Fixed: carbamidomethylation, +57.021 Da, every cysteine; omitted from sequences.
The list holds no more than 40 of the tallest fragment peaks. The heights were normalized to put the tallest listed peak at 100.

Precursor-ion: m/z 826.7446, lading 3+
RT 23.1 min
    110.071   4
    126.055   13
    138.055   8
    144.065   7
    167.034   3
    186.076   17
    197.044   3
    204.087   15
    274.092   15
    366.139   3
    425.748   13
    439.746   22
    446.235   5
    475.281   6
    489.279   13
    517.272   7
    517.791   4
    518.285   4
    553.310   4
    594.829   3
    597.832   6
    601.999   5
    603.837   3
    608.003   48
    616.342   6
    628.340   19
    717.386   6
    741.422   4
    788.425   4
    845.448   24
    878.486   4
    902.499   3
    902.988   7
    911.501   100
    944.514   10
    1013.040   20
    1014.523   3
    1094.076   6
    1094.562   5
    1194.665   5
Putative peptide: KRVEDLHVGATVAPSSR and O-linked sugar of composition HexNAc1Hex1NeuAc1 (+656.228 Da), position not fixed by the fragments 0.90
Fragment assignments:
    110.071   4 = imm. H
    126.055   13 = n/a
    138.055   8 = oxonium HexNAc fragment
    144.065   7 = oxonium HexNAc fragment
    167.034   3 = n/a
    186.076   17 = oxonium HexNAc-H2O
    197.044   3 = n/a
    204.087   15 = oxonium HexNAc
    274.092   15 = oxonium NeuAc-H2O
    366.139   3 = oxonium HexHexNAc
    425.748   13 = n/a
    439.746   22 = b7++
    446.235   5 = y4+
    475.281   6 = n/a
    489.279   13 = b8++
    517.272   7 = y5+
    517.791   4 = b9++
    518.285   4 = n/a
    553.310   4 = b10++
    594.829   3 = b11-H2O++
    597.832   6 = y12++
    601.999   5 = n/a
    603.837   3 = b11++
    608.003   48 = Y0+++
    616.342   6 = y6+
    628.340   19 = b5+
    717.386   6 = y7+
    741.422   4 = b6+
    788.425   4 = y8+
    845.448   24 = y9+
    878.486   4 = b7+
    902.499   3 = n/a
    902.988   7 = n/a
    911.501   100 = Y0++
    944.514   10 = y10+
    1013.040   20 = Y1++
    1014.523   3 = n/a
    1094.076   6 = n/a
    1094.562   5 = n/a
    1194.665   5 = y12+

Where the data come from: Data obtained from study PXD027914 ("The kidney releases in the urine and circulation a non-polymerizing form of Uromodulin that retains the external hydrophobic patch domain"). The sample was obtained from Homo sapiens. Sample conditions: material: urine; method: Orbitrap Exploris 480, FAIMS 3 compensation voltages, 180 min gradient. The digesting enzyme was trypsin. Fragmentation | HCD.